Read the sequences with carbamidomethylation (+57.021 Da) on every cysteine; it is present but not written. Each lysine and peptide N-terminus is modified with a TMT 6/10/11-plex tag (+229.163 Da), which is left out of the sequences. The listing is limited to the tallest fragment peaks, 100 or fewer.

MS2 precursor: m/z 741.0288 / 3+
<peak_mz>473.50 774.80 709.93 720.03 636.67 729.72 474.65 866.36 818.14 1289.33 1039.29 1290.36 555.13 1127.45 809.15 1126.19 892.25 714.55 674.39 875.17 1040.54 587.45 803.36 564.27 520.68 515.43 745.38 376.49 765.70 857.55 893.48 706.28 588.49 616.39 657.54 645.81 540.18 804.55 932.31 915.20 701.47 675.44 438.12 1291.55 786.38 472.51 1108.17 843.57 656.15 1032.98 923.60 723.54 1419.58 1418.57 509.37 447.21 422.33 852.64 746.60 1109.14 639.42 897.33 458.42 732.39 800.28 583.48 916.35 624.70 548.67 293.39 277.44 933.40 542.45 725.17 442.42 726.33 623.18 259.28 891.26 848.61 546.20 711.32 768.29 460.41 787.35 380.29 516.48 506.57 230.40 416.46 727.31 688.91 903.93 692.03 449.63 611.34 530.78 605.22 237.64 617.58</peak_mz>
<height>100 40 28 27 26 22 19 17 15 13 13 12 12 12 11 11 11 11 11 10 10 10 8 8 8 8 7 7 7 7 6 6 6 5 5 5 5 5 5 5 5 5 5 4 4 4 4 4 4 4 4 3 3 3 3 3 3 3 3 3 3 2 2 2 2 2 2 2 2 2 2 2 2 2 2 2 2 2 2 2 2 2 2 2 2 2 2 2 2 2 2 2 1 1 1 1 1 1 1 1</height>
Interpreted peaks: 473.50: y2; 474.65: y2 13C; 555.13: b8-18^2 or b8-17^2; 564.27: b8^2; 587.45: y3; 616.39: b4; 617.58: b4 13C; 636.67: b9-18^2 or b9-17^2; 674.39: y4; 675.44: y4 13C; 709.93: b10^2; 729.72: y10-18^2; 745.38: b5; 774.80: b11^2; 786.38: y5-17; 787.35: y5-17 13C; 803.36: y5 or y11^2; 809.15: b12-18^2 or b12-17^2; 818.14: b12^2; 866.36: b13-18^2 or b13-17^2; 875.17: b13^2; 892.25: b6; 932.31: y6; 933.40: y6 13C; 1039.29: b7; 1126.19: b8; 1289.33: b9; 1290.36: b9 13C; 1418.57: b10; 1419.58: b10 13C
Assignment: GEVTEM[Oxidation]FSYEESNPK
Match confidence: 99%
Theoretical neutral mass: 2220.0662 Da | Precursor error: -0.7 ppm | Intensity explained: 62% | Bond coverage: 10 of 14 | Order taken from the database: G1-T4, P14-K15

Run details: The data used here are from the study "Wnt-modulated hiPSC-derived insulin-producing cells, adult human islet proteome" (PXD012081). Sample from Homo sapiens. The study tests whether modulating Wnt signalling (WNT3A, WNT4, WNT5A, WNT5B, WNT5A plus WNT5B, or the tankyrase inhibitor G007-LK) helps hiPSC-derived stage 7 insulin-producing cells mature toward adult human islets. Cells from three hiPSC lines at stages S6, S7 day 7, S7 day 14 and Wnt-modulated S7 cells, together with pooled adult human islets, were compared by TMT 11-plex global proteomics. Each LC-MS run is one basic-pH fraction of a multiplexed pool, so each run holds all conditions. The sample: run type: fraction series; material: hiPSC-derived pancreatic endocrine cells and adult pancreatic islets (mixed in TMT pool); extract: basic pH reversed-phase peptide fraction. Digestion protease: trypsin. The fragmentation method was CID, and the measurements were made on Orbitrap Fusion. Fragment masses are of low resolution, good to about 0.5 m/z.